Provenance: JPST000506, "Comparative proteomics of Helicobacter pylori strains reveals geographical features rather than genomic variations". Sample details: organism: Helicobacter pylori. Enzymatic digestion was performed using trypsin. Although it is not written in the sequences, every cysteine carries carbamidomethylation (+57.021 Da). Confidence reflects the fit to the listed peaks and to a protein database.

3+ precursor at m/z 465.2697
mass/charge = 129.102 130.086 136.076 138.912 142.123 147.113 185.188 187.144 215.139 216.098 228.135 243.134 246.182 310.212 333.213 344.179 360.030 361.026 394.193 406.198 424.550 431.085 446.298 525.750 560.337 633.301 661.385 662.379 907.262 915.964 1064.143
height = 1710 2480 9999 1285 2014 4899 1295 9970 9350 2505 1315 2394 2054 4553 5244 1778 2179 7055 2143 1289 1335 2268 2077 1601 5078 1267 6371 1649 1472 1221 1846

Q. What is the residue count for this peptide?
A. 12 residues.

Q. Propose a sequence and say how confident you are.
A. {"LTLEYLTNLSVK": "99%"}

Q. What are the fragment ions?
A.
129.102  y(1)-H2O
130.086  y(1)-NH3
136.076  Imm-Y
147.113  y(1)
187.144  a(2)
215.139  b(2)
216.098  internal-TN
228.135  internal-NL
243.134  internal-LE
246.182  y(2)
310.212  b(3)-H2O
333.213  y(3)
344.179  internal-TLE
406.198  internal-LEY
446.298  y(4)
560.337  y(5)
661.385  y(6)
662.379  y(6) M+1

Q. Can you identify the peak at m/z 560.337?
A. Peak m/z 560.337 -> y(5): the last 5 residues (NLSVK), charge 1+.

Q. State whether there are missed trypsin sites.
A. There are none.

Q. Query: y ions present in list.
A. y1, y2, y3, y4, y5 and y6.